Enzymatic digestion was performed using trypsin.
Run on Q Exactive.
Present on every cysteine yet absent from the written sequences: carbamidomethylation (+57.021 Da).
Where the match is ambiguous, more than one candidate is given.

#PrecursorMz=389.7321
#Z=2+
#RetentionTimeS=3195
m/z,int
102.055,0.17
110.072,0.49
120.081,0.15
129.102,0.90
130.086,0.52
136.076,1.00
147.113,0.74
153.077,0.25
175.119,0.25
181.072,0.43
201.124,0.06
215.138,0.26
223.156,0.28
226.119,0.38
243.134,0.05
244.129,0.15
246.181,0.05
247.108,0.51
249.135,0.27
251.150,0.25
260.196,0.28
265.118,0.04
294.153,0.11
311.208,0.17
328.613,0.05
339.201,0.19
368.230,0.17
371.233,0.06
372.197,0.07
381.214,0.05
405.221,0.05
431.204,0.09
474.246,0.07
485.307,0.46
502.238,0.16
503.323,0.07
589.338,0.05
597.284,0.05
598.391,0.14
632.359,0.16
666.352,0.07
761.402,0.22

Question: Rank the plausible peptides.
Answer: (carb)-HLPGALK (confidence 0.90)

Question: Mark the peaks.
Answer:
y1+	147.113
y2+	260.196
y5+	485.307
y6+	598.391
b1+	181.072
b2+	294.153
y1-H2O+	129.102
y1-NH3+	130.086
y4-NH3+	371.233
a1+	153.077
precursor-NH3++	381.214
int PGA	226.119
int LPGA	339.201
Imm-H	110.072

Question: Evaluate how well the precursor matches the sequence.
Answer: With a calculated m/z of 389.7321, the error comes to -0.1 ppm.

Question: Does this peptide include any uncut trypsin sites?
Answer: No site was missed.

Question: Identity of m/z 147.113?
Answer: The ion at m/z 147.113 is y1+, corresponding to the last residue (K), charge 1+.